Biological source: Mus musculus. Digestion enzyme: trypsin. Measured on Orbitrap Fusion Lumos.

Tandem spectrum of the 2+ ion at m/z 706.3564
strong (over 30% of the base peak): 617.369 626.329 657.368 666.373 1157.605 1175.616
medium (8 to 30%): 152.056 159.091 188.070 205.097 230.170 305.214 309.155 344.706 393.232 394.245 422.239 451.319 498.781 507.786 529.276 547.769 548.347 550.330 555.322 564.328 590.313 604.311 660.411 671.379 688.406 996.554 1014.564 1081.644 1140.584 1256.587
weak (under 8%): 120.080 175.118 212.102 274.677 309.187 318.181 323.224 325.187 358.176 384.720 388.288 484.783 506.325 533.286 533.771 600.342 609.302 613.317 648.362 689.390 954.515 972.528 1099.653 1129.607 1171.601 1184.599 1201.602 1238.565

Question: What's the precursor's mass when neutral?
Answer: Evaluating 2 × (m/z − 1.00728) gives 1410.698 Da.

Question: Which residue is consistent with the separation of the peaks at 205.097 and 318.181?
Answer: A residue mass of 113.084, that of leucine or isoleucine (L/I), matches the observed gap of 113.084.

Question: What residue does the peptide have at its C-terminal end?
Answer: Tryptophan (W)

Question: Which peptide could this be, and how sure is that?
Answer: (tmtpro)-SRS(ph)APPNLW
Estimated confidence: firm, 98%
Not ruled out: none

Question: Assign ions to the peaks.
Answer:
m/z 159.091: imm. W
m/z 205.097: y1+
m/z 305.214: tag ion
m/z 309.155: int(PPN)
m/z 318.181: y2+
m/z 325.187: int(PNL)
m/z 344.706: b4-H3PO4++
m/z 393.232: b5-H3PO4++
m/z 422.239: int(PPNL)
m/z 498.781: b7-H3PO4++
m/z 529.276: y4+
m/z 547.769: b7++
m/z 548.347: b2+
m/z 555.322: b8-H3PO4++
m/z 604.311: b8++
m/z 609.302: y5-NH3+
m/z 617.369: b3-H3PO4+
m/z 626.329: y5+
m/z 657.368: prec-H3PO4++
m/z 688.406: b4-H3PO4+
m/z 996.554: b7-H3PO4+

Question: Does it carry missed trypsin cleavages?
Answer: Yes; the enzyme missed 1, after R2.

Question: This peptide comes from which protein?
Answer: Bcl2-associated agonist of cell death (Bad, Q61337), residues 134 to 142.

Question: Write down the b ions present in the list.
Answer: b2, b7 and b8.